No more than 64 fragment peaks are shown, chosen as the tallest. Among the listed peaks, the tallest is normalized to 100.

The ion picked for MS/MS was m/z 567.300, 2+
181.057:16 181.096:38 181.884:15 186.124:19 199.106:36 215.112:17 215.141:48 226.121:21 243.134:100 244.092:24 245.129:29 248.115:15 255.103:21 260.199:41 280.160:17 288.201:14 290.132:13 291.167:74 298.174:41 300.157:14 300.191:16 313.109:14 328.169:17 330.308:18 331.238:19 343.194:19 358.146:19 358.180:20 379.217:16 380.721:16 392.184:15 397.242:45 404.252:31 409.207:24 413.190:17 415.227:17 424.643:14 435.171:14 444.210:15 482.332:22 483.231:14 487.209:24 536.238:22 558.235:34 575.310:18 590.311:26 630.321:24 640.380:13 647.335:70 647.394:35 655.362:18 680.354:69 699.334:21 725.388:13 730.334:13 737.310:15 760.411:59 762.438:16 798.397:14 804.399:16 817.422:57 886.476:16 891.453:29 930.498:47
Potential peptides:
* IEMLGGELGSK - 0.90
PTMs: none
Formula: C48H84N12O17S
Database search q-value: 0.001
Precursor neutral mass: 1132.585 Da
Termini: one end was not made by the enzyme
Order not fixed by the main ion series: I1-E2, G6-E7, G9-K11
Assignments: 215.141 a2 | 243.134 b2 | 244.092 int(GGE) | 291.167 y3 | 300.157 int(GEL) | 380.721 y8^2+ | 404.252 y4 | 590.311 y6 | 630.321 y7-17 | 647.335 y7 | 730.334 b7 | 760.411 y8 | 891.453 y9

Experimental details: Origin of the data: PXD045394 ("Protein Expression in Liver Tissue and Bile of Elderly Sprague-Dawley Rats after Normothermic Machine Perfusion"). Species of origin: Rattus norvegicus. Experimental condition: strain: Sprague-Dawley; material: liver tissue. Digested with trypsin. Instrument of acquisition: impact II.